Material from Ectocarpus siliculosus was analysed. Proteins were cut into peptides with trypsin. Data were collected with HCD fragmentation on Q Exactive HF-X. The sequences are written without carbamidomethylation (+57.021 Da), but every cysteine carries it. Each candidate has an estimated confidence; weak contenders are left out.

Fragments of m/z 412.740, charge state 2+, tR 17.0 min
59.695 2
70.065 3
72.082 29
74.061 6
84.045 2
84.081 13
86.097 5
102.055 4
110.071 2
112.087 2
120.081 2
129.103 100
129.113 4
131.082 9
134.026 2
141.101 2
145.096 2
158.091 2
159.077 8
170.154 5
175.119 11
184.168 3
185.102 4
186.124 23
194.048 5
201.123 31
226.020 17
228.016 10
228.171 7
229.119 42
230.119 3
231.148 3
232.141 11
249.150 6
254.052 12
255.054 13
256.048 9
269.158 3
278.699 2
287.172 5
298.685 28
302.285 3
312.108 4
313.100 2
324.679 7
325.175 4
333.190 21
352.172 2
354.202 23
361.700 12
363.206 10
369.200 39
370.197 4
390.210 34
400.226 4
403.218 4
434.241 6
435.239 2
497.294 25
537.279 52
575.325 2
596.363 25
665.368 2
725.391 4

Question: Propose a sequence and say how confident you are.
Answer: VEVKHGR [0.99]

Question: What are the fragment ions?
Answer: 229.119 is b2, 369.200 is y3, 201.123 is a2, 72.082 is imm(V), 298.685 is y5(2+), 596.363 is y5, 497.294 is y4, 354.202 is y6-H2O(2+), 84.081 is imm(K-NH3), 175.119 is y1, 232.141 is y2, 363.206 is y6(2+), 249.150 is y4(2+), 102.055 is imm(E), 129.113 is imm(R), 112.087 is imm(R-NH3), 110.071 is imm(H), 352.172 is y3-NH3, 84.045 is imm(E-H2O), 158.091 is y1-NH3, 575.325 is b5-H2O

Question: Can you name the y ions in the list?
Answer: y1, y2, y3, y4, y5 and y6.